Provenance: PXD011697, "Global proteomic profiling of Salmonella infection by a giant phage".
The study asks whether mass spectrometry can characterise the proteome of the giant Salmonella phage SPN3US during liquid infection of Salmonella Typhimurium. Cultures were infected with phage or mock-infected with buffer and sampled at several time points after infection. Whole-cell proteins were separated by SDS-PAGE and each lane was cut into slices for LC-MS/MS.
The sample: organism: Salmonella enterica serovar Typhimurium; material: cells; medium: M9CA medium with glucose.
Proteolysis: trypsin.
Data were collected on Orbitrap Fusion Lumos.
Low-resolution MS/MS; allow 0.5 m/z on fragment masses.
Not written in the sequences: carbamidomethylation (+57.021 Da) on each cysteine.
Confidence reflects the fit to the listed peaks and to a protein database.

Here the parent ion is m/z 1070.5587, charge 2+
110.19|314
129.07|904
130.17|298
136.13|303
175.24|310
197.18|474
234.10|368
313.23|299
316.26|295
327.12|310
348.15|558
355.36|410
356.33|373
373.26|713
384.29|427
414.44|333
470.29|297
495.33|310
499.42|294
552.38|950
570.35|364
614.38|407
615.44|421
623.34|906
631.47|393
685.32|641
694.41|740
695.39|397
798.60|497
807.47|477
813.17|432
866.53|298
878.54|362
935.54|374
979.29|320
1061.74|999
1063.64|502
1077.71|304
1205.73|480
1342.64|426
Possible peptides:
- KAAIDDAIHQAQALAAGFNSK, 99%
Modifications: none; Theoretical neutral mass: 2139.1073 Da; Error: -2.1 ppm; Explained intensity: 64%; Bonds covered: 15 of 20
What each peak is: immonium H 110.19, y1-H2O 129.07, y2 234.10, y3 348.15, b4 384.29, y4 495.33, b5 499.42, y5 552.38, b6 614.38, y6 623.34, b7 685.32, y7 694.41, y7 13C 695.39, b8 798.60, y8 807.47, y9 878.54, b9 935.54, precursor-H2O(2+) 1061.74, b10 1063.64, y11 1077.71, y12 1205.73, y13 1342.64